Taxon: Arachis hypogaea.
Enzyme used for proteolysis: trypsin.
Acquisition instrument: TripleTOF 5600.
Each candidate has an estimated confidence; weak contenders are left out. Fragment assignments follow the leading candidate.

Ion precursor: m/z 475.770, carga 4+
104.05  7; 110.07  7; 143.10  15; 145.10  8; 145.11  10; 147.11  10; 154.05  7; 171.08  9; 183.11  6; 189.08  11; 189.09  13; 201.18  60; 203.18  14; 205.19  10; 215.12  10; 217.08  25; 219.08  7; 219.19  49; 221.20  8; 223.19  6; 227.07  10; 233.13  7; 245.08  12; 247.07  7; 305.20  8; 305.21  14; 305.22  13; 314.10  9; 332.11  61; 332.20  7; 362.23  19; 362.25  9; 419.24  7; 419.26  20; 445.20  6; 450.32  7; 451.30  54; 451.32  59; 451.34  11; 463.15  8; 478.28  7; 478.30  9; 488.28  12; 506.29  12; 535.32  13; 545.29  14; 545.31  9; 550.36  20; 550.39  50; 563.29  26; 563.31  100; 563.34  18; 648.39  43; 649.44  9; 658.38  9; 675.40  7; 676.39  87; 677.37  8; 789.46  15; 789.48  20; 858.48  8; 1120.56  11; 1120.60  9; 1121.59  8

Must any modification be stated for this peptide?
Yes. Modification list: an iTRAQ 8-plex tag on the N-terminus and an iTRAQ 8-plex tag on K13.

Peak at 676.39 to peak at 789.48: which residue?
Measured gap 113.09 versus residue mass 113.08: a match to leucine or isoleucine (L/I).

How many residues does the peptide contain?
Residue count: 13.

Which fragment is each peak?
M immonium 104.05 | intact tag 305.21 | internal SED-H2O 314.10 | internal SED 332.11 | b1 362.23 | b2 419.26 | y1 451.32 | internal SEDM 463.15 | a3 478.30 | b3-H2O 488.28 | b3 506.29 | a4 535.32 | b4-H2O 545.31 | y2 550.39 | b4 563.31 | a5 648.39 | y3 649.44 | b5-H2O 658.38 | b5 676.39 | b6 789.48 | b7-H2O 858.48 | b9 1120.56

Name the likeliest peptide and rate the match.
[iTRAQ8plex]-GGSGLISEDMVVK[iTRAQ8plex] (firm, 99%)